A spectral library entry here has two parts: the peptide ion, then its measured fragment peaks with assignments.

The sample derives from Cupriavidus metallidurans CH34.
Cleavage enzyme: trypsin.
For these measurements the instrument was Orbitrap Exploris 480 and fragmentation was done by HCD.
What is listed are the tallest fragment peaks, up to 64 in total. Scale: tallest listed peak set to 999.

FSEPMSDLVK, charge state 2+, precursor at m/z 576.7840
120.081 = 999 (imm(F))
129.102 = 113 (y1-H2O)
130.086 = 49 (y1-NH3)
136.063 = 57
136.076 = 82
143.119 = 39
147.112 = 153 (y1)
152.057 = 53
158.093 = 44
159.077 = 57
159.094 = 31
171.114 = 30
175.120 = 32
185.165 = 66 (int(LV-CO))
186.088 = 66
191.118 = 402
199.071 = 51
207.112 = 154 (a2)
209.091 = 34
213.160 = 56 (int(LV))
217.098 = 153 (b2-H2O)
219.113 = 61
226.079 = 31
235.109 = 81 (b2)
246.181 = 42 (y2)
257.127 = 48
262.119 = 45
278.154 = 33
299.170 = 35
300.154 = 39
316.136 = 30
333.156 = 28
334.106 = 29 (int(MSD))
346.141 = 28 (b3-H2O)
349.189 = 40
359.266 = 38 (y3)
395.212 = 87 (y7++)
401.217 = 29
431.160 = 92 (int(PMSD))
460.225 = 33
474.292 = 50 (y4)
516.240 = 40
517.260 = 29
528.375 = 30
534.274 = 121
542.181 = 34
544.244 = 94 (int(PMSDL))
561.325 = 64 (y5)
633.338 = 50
634.341 = 73
692.364 = 66 (y6)
746.432 = 48
747.425 = 74
789.414 = 222 (y7)
818.460 = 34
819.462 = 44
932.478 = 54
933.489 = 97
934.508 = 48
935.466 = 29
941.525 = 35
1005.506 = 47 (y9)
Conf.: 99%

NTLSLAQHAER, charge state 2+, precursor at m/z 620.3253
129.065 = 42
136.075 = 45
143.082 = 116
152.056 = 24
170.093 = 26
171.076 = 148
171.150 = 47
173.130 = 45 (int(LS-CO))
175.119 = 191 (y1)
187.144 = 95 (int(TL-CO))
188.103 = 339 (a2)
198.087 = 180 (b2-H2O)
199.071 = 26 (b2-NH3)
199.143 = 25
201.123 = 69 (int(LS))
215.138 = 42 (int(TL))
216.097 = 479 (b2)
256.631 = 34
267.146 = 22
268.169 = 24
283.177 = 49
284.161 = 51 (int(TLS-H2O))
285.157 = 35
301.186 = 31 (a3)
302.171 = 35 (int(TLS))
311.170 = 108 (b3-H2O)
312.152 = 32 (b3-NH3)
329.183 = 79 (b3)
356.181 = 38 (y6++)
375.199 = 91 (y3)
380.189 = 32
398.201 = 114 (b4-H2O)
399.186 = 23 (b4-NH3)
412.719 = 49 (y7++)
416.213 = 55 (b4)
456.239 = 83 (y8++)
495.230 = 27 (y4-NH3)
512.258 = 187 (y4)
512.780 = 70 (y9++)
513.273 = 36
537.293 = 34
560.310 = 56
580.786 = 28
611.187 = 22
611.807 = 34 (p-NH3++)
623.297 = 43
640.318 = 188 (y5)
659.381 = 42
694.327 = 28 (y6-NH3)
711.205 = 34
711.353 = 519 (y6)
787.451 = 35
807.427 = 35
824.435 = 324 (y7)
893.454 = 30 (y8-H2O)
894.451 = 92 (y8-NH3)
911.237 = 32
911.468 = 999 (y8)
915.507 = 25
921.460 = 27
1007.530 = 26 (y9-NH3)
1024.551 = 410 (y9)
1026.521 = 35
1044.552 = 50
Conf.: 99%

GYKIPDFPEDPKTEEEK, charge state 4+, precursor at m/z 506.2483
155.118 = 152
171.113 = 74
175.119 = 193
183.149 = 170
185.092 = 68
193.097 = 379 (a2)
199.108 = 287
203.122 = 206
211.143 = 100
213.087 = 292
226.120 = 92
226.155 = 187
227.101 = 168
230.114 = 87
235.108 = 76
251.149 = 81
258.145 = 180 (y2-H2O)
270.144 = 70
276.157 = 160 (y2)
297.671 = 115
298.680 = 77
326.177 = 66
339.195 = 79
342.130 = 763 (int(PED))
349.191 = 178 (b3)
353.187 = 77
353.691 = 86
360.153 = 152 (int(PDF))
367.172 = 212
369.186 = 156
386.215 = 370
387.225 = 124
421.718 = 81 (y7-H2O++)
430.722 = 664 (y7++)
444.261 = 162 (b4-H2O)
454.268 = 61 (int(KIPD))
462.271 = 544 (b4)
480.257 = 261
489.195 = 81 (int(DFPE))
499.302 = 55
534.243 = 67 (y4)
567.820 = 71
585.293 = 88
592.277 = 56 (y10-H2O++)
596.351 = 999
601.282 = 409 (y10++)
633.320 = 86
635.289 = 350 (y5)
674.350 = 173 (b6)
674.814 = 57 (y11++)
675.340 = 94
697.396 = 96
701.279 = 76 (int(PDFPED))
705.370 = 175
708.335 = 78
714.332 = 116 (int(PKTEEE))
763.387 = 143 (y6)
780.387 = 217
842.419 = 65 (y7-H2O)
860.436 = 489 (y7)
924.490 = 142
926.418 = 56
975.458 = 92 (y8)
1104.503 = 79 (y9)
Conf.: 99%